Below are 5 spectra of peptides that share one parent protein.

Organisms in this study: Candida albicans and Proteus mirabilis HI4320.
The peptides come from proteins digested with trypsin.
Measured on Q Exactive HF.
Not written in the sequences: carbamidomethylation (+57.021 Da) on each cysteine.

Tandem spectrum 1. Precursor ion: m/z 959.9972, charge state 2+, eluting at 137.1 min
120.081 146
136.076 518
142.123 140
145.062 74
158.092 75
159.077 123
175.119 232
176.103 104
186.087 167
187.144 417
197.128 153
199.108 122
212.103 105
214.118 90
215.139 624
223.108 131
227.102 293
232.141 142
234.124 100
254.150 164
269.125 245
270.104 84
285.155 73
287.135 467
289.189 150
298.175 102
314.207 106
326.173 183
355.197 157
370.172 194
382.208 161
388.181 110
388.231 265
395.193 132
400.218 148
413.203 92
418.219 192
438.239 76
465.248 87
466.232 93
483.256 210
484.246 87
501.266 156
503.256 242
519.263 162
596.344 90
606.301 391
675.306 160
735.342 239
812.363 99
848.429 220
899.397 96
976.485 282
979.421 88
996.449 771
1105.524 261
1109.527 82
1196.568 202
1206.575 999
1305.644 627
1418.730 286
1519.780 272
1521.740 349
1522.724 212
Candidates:
#1 LTGQTLVTEQLESTWGR (near certain, 99%)
Ion assignments: y1-NH3 (158.092) | internal TG (159.077) | y1 (175.119) | internal GQ (186.087) | a2 (187.144) | b2-H2O (197.128) | b2 (215.139) | y2 (232.141) | b3-H2O (254.150) | internal TGQ-H2O (269.125) | internal TGQ (287.135) | internal TLV (314.207) | b4-H2O (382.208) | internal TGQT (388.181) | b4 (400.218) | y3 (418.219) | b5-H2O (483.256) | b5-NH3 (484.246) | b5 (501.266) | y4 (519.263) | b6-H2O (596.344) | y5 (606.301) | y6 (735.342) | y7 (848.429) | y8 (976.485) | y9 (1105.524) | y10 (1206.575) | y11 (1305.644) | y12 (1418.730) | y13 (1519.780)

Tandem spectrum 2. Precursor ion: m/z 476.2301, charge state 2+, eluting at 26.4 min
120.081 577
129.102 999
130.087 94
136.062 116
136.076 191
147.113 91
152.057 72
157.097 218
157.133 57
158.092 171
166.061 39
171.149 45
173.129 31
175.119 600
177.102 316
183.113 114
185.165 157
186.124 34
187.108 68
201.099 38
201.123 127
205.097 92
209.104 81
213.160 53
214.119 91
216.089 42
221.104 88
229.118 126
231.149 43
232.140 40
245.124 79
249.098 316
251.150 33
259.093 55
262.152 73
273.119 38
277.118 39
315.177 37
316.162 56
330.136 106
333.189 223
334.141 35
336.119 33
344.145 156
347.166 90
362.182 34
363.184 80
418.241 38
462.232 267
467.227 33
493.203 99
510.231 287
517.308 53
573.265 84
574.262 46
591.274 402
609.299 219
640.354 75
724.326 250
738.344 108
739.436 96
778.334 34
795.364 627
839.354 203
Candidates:
#1 GVGFEEASR (near certain, 99%)
Ion assignments: Imm-F (120.081) | a2 (129.102) | b2 (157.097) | y1-NH3 (158.092) | y1 (175.119) | internal GF-CO (177.102) | a3 (186.124) | internal GF (205.097) | b3 (214.119) | y2-NH3 (245.124) | internal EE (259.093) | y2 (262.152) | internal FE (277.118) | y3-H2O (315.177) | y3-NH3 (316.162) | y3 (333.189) | internal GFE (334.141) | y4 (462.232) | prec-H2O^2+ (467.227) | y5-H2O (573.265) | y5 (591.274) | y6 (738.344) | y7-NH3 (778.334) | y7 (795.364)

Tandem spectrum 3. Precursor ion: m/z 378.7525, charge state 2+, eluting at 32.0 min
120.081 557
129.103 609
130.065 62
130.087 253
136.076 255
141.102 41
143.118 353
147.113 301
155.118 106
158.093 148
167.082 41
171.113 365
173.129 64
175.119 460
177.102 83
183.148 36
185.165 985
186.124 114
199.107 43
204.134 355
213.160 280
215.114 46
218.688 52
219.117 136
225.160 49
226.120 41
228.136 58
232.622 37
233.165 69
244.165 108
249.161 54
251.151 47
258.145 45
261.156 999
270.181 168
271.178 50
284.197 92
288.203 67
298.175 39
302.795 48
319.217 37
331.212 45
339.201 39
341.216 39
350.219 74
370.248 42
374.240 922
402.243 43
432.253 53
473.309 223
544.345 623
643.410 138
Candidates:
#1 IVAVLGGK (near certain, 99%)
Ion assignments: y1-H2O (129.103) | y1-NH3 (130.087) | internal VA-CO (143.118) | y1 (147.113) | internal VA (171.113) | a2 (185.165) | y2-H2O (186.124) | y2 (204.134) | b2 (213.160) | internal LGG (228.136) | y3 (261.156) | internal VAV (270.181) | b3 (284.197) | internal AVLG (341.216) | y4 (374.240) | y5 (473.309) | y6 (544.345) | y7 (643.410)

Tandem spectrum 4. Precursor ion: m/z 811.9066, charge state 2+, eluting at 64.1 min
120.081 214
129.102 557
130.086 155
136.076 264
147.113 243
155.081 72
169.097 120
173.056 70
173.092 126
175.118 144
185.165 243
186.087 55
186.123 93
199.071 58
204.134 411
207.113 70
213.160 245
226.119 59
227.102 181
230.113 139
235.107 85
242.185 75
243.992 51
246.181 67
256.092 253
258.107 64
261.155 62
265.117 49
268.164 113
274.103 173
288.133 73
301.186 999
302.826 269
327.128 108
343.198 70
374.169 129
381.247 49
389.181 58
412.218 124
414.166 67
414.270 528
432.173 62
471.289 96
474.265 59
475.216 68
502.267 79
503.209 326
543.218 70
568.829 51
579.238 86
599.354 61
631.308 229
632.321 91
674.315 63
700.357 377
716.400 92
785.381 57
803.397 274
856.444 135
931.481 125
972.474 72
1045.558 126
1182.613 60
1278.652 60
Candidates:
#1 GDTASFIKPEFEPGK (near certain, 99%)
Ion assignments: Imm-F (120.081) | y1-H2O (129.102) | y1-NH3 (130.086) | y1 (147.113) | b2 (173.056) | y2-H2O (186.123) | y2 (204.134) | b3-H2O (256.092) | b3 (274.103) | y3 (301.186) | b4-H2O (327.128) | internal PEF (374.169) | y4-H2O (412.218) | b5-H2O (414.166) | b5 (432.173) | internal KPEF (502.267) | internal PEFE (503.209) | b6 (579.238) | b7-H2O (674.315) | y7-H2O (785.381) | y7 (803.397) | y8 (931.481) | y11 (1278.652)

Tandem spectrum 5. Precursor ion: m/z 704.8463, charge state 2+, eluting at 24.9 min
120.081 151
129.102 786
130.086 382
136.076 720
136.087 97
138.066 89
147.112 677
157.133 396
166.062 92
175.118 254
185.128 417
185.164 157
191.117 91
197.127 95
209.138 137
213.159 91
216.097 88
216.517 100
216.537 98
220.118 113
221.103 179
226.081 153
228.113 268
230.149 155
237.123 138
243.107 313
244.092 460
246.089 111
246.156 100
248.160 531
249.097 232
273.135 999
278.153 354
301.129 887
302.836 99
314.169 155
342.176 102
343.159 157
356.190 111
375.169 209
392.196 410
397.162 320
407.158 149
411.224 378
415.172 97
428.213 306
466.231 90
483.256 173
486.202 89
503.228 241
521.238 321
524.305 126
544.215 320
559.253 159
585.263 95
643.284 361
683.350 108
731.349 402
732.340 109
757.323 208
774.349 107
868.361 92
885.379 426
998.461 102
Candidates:
#1 HYNEVNQIYTK (near certain, 99%)
Ion assignments: y1-H2O (129.102) | y1-NH3 (130.086) | Imm-Y (136.076) | y1 (147.112) | internal NE-CO (216.097) | internal NE-H2O (226.081) | y2-H2O (230.149) | internal NQ (243.107) | internal NE (244.092) | y2 (248.160) | a2 (273.135) | b2 (301.129) | internal VNQ (342.176) | internal NEV (343.159) | internal NQI (356.190) | b3-H2O (397.162) | internal YNE (407.158) | y3 (411.224) | b3 (415.172) | y4 (524.305) | b4 (544.215) | b5 (643.284) | b6 (757.323) | b7-NH3 (868.361) | b7 (885.379) | b8 (998.461)

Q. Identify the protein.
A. hydrogenase (acceptor) (hybC, B4F2X0, Proteus mirabilis).

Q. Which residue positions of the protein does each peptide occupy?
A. IVAVLGGK (204-211), HYNEVNQIYTK (397-407), LTGQTLVTEQLESTWGR (408-424), GDTASFIKPEFEPGK (453-467), GVGFEEASR (471-479).

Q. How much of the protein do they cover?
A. In residues: 60 of 567, or 11%.